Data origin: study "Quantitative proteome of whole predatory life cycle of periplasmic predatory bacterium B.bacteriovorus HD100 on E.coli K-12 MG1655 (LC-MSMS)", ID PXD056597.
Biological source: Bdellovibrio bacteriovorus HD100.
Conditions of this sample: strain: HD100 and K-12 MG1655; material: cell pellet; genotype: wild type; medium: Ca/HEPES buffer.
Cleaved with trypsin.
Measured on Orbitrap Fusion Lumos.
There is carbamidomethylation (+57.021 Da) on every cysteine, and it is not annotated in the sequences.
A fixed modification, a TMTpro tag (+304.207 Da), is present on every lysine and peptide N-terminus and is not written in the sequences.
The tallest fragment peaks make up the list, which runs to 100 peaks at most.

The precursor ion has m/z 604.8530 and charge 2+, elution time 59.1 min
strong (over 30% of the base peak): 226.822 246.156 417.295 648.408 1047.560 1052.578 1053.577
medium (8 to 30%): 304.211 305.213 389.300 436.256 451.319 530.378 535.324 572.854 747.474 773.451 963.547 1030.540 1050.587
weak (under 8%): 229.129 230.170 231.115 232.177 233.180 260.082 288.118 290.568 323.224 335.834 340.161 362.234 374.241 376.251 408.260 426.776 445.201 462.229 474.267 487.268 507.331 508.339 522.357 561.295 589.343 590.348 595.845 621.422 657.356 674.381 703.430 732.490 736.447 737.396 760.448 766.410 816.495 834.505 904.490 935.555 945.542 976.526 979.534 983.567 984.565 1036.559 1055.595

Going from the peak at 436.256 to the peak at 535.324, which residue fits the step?
Spacing 99.068 -> valine (V), residue mass 99.068.

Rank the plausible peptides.
MVLVSEAR (99%)

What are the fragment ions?
246.16: y2 | 648.41: b3 | 747.47: b4 | 535.32: b2 | 436.26: b1 | 773.45: y7 | 963.55: b6 | 305.21: cleaved tag | 674.38: y6 | 834.51: b5 | 816.50: b5-H2O | 945.54: b6-H2O | 561.30: y5 | 445.20: y4-NH3 | 229.13: y2-NH3 | 462.23: y4 | 408.26: a1 | 657.36: y6-NH3 | 935.56: a6 | 595.85: prec-H2O(2+) | 507.33: a2 | 288.12: internal SEA

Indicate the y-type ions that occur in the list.
y2, y4, y5, y6 and y7.

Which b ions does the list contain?
b1, b2, b3, b4, b5 and b6.

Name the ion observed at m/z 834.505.
Peak at m/z 834.505, assigned b5: the first 5 residues (MVLVS), charge 1+.